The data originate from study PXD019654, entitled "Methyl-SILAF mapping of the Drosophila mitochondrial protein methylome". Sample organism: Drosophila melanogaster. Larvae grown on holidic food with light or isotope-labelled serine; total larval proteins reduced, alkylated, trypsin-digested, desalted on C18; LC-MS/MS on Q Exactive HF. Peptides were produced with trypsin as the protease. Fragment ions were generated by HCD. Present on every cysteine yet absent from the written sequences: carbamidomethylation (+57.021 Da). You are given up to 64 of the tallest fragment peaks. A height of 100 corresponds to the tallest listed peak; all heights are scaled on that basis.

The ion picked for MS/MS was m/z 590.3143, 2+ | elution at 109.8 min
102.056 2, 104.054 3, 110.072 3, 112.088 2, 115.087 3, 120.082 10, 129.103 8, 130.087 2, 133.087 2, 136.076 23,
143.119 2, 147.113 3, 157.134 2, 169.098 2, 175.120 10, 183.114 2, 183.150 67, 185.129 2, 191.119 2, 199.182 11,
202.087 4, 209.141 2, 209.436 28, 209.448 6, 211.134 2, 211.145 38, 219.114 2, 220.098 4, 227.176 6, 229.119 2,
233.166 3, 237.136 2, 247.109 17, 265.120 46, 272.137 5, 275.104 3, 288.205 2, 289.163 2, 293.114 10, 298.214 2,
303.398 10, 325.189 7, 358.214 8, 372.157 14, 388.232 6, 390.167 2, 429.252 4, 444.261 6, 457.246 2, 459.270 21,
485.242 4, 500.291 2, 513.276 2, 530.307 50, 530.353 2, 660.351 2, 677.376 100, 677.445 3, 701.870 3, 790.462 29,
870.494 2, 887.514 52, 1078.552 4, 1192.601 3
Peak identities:
175.120 y1+ +R
289.163 y2+ +N
388.232 y3+ +V
459.270 y4+ +A
530.307 y5+ +A
677.376 y6+ +F
790.462 y7+ +L
887.514 y8+ +P
444.261 y8++
293.114 b2+ +EY
390.167 b3+ +P
272.137 y2-NH3+
513.276 y5-NH3+
660.351 y6-NH3+
870.494 y8-NH3+
275.104 b2-H2O+
372.157 b3-H2O+
485.242 b4-H2O+
102.056 a1+
265.120 a2+
183.150 PL-CO internal
191.119 FA-CO internal
211.145 PL internal
219.114 FA internal
358.214 PLF internal
429.252 PLFA internal
500.291 PLFAA internal
112.088 imm(R-NH3)
120.082 imm(F)
136.076 imm(Y)
Candidate peptides:
  EYPLFAAVNR (0.99)
Modified residues: none; Formula: C55H82N14O15; Calculated monoisotopic mass: 1178.6084 Da; Mass error: +4.8 ppm; Matched intensity: 77%; Cleavages seen: 8 of 9; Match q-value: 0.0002; Precursor neutral mass: 1178.614 Da; Order taken from the database: E1-Y2